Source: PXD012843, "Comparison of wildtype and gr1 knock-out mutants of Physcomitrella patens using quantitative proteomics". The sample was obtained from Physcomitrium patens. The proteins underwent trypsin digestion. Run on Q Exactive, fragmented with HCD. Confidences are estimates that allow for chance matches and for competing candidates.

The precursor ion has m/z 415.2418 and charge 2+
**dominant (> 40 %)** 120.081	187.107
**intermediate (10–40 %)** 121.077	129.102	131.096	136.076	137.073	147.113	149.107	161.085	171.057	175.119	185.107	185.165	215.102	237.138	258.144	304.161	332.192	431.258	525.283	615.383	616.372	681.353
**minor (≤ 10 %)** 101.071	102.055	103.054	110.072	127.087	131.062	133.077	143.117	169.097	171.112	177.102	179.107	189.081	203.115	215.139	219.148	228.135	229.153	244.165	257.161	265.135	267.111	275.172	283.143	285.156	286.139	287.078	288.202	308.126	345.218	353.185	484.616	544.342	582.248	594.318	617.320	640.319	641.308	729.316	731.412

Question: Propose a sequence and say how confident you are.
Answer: DVAIVGQK (prob. 99%)

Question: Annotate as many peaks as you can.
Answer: a2 (187.11) | y1-H2O (129.10) | y6 (615.38) | b2 (215.10) | y3 (332.19) | y4 (431.26) | a3 (258.14) | y1 (147.11) | y2-H2O (257.16) | internal VGQ (285.16) | b3 (286.14) | y5 (544.34) | imm Q (101.07) | y2 (275.17)

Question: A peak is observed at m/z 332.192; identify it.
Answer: For m/z 332.192, the assignment is y3: the last 3 residues (GQK), charge 1+.

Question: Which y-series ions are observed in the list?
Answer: y1, y2, y3, y4, y5 and y6.